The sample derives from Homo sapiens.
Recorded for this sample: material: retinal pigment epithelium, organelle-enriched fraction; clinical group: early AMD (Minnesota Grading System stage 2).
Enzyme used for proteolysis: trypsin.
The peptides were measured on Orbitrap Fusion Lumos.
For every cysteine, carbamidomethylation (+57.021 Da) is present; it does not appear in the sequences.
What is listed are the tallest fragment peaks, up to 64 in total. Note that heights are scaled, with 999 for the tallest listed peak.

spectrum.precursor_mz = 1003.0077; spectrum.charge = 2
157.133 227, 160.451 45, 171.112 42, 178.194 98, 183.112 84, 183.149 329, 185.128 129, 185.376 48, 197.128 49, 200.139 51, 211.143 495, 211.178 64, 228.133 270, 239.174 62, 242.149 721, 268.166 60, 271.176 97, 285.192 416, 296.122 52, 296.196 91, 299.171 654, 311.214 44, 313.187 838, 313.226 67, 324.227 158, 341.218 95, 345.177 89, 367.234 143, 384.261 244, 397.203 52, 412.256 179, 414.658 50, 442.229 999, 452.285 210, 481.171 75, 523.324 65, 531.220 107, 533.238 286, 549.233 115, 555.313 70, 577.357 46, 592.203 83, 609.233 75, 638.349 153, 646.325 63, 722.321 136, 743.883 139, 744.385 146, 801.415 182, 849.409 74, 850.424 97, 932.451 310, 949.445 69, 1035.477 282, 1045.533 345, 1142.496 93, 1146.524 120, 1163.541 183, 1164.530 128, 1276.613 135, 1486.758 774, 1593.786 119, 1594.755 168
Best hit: AIGAVPLIQGEYM[+15.9949]IPCEK (prob. 90%)
Chemical formula: C89H145N21O27S2 | Monoisotopic mass: 2004.0060 Da | Precursor error: -2.6 ppm | Share of listed intensity explained: 41% | Backbone bonds with an ion: 7 of 17 | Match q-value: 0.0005 | Protein: Cathepsin D (CTSD, P07339) | Position in protein: 314-331 | Protein's organism: Homo sapiens | Neutral mass: 2004.001 Da
Explained peaks: 157.133 (a(2)) | 185.128 (b(2)) | 228.133 (internal GAV) | 242.149 (b(3)) | 268.166 (internal AVP) | 285.192 (a(4)) | 299.171 (internal IQG) | 313.187 (b(4)) | 324.227 (internal PLI) | 341.218 (internal IGAV) | 384.261 (a(5)) | 412.256 (b(5)) | 452.285 (internal PLIQ) | 533.238 (y(4)) | 638.349 (internal PLIQGE) | 646.325 (y(5)) | 1142.496 (y(9)) | 1593.786 (y(13))